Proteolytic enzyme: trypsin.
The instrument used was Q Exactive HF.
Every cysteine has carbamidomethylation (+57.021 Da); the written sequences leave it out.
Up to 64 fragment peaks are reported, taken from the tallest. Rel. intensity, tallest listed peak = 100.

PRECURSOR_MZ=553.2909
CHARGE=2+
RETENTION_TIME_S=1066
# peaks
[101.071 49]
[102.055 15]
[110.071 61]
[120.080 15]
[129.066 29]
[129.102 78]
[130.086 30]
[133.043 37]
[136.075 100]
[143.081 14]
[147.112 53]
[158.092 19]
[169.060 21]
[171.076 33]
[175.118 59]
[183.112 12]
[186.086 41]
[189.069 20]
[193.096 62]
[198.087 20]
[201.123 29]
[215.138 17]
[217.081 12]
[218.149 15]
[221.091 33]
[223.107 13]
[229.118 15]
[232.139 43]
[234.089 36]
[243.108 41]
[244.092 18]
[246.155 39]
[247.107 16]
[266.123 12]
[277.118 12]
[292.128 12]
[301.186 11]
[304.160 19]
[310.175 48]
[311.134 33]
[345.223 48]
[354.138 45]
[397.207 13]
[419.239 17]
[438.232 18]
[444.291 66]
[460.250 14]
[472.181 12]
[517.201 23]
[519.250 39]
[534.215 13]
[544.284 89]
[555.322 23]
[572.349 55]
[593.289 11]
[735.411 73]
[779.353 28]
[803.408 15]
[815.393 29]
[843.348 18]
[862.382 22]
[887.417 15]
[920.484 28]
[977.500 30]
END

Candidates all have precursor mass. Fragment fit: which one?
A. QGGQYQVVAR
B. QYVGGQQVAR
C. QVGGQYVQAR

A = QGGQYQVVAR.

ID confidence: 0.99
Fragment matches:
- a1, 101.071
- imm. Y, 136.075
- a2, 158.092
- b2-NH3, 169.060
- y1, 175.118
- b2, 186.086
- b3, 243.108
- y2, 246.155
- internal-QY, 292.128
- y3, 345.223
- b4-NH3, 354.138
- y4, 444.291
- b5-NH3, 517.201
- internal-QYQV, 519.250
- prec-H2O 2+, 544.284
- y5-NH3, 555.322
- y5, 572.349
- y6, 735.411
- y8, 920.484